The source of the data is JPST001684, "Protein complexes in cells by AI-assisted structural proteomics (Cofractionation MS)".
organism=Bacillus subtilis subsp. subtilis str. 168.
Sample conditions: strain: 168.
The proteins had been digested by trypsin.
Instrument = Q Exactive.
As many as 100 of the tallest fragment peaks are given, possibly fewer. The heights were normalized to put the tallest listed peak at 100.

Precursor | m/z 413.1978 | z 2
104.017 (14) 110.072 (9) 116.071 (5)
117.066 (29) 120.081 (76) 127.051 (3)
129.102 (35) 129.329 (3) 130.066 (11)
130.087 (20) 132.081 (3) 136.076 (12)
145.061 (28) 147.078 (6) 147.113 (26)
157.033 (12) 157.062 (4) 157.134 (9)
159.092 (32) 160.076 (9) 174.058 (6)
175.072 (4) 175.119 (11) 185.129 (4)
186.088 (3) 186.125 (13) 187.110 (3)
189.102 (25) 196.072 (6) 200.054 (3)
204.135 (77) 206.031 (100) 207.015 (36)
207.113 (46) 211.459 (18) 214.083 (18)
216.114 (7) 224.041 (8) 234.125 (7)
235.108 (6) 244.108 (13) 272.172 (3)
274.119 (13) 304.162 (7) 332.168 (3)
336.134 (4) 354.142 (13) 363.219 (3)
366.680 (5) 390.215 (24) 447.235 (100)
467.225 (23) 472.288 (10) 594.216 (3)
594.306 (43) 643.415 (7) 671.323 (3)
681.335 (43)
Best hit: GSSFGWGK
Chance of being right: 99%
PTMs: none; Chemical formula: C38H52N10O11; Calculated monoisotopic mass: 824.3817 Da; Mass error: -0.8 ppm; Matched intensity: 62%; Bond coverage: 6 of 7; Source protein: Transketolase (tkt, P45694); Residues: 616-623; Organism: Bacillus subtilis; Neutral mass: 824.381 Da; Cleavage: one end was not made by the enzyme
Annotated peaks: 147.113 (y1), 204.135 (y2), 390.215 (y3), 447.235 (y4), 594.306 (y5), 681.335 (y6), 145.061 (b2), 129.102 (y1-H2O), 130.087 (y1-NH3), 186.125 (y2-H2O), 187.110 (y2-NH3), 332.168 (y6-H2O++), 127.051 (b2-H2O), 214.083 (b3-H2O), 117.066 (a2), 147.078 (internal-SS-CO), 157.062 (internal-SS-H2O), 175.072 (internal-SS), 207.113 (internal-SF-CO), 216.114 (internal-GW-CO), 235.108 (internal-SF), 244.108 (internal-GW), 120.081 (imm(F)), 159.092 (imm(W))